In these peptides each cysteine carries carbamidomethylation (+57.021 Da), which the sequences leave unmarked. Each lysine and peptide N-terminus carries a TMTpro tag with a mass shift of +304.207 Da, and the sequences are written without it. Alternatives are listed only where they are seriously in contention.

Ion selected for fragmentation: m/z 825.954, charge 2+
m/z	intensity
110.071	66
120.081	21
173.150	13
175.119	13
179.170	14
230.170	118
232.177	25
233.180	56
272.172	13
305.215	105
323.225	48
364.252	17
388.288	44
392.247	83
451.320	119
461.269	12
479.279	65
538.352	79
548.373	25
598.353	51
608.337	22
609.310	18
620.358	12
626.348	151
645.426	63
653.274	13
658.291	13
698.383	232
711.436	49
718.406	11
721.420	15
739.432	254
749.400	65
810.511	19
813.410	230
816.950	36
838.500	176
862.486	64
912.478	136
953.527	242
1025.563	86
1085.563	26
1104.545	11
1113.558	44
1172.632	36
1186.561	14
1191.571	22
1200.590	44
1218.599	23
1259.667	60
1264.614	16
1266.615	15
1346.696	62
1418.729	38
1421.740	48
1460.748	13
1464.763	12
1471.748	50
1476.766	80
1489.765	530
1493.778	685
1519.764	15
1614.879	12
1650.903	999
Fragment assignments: y1 +K 451.320, y2 +S 538.352, y3 +C 698.383, y4 +D 813.410, y5 +V 912.478, y6 +L 1025.563, y7 +F 1172.632, y8 +S 1259.667, b1 +S 392.247, b2 +S 479.279, b3 +F 626.348, b4 +L 739.432, b5 +V 838.500, b6 +D 953.527, b7 +C 1113.558, b8 +S 1200.590, b2-18 461.269, b3-18 608.337, b4-18 721.420, a1 364.252, a3 598.353, a4 711.436, a7 1085.563, p-18^2+ 816.950, p 1650.903, immonium F 120.081, intact tag 305.215
Candidate sequences:
  SSFLVDCSK, probability 0.99
Modifications: only the fixed ones
Chemical formula: C60[13C]14H121N13[15N]4O22S
Monoisotopic mass: 1649.8944 Da
Backbone bonds with an ion: 8 of 8
Protein: Filamin B (Flnb, A0A0G2JXT8)
Residues: 2531-2539

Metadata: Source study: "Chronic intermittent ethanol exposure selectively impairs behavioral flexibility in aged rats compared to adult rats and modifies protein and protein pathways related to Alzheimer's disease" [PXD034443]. Sample source (organism): Rattus norvegicus. Sample details: material: hippocampus; time: young adult (8 weeks old at start); tmt mix: ethanol gavage and water gavage rats; fraction: 9. Cleaved with trypsin. Instrument = Q Exactive HF.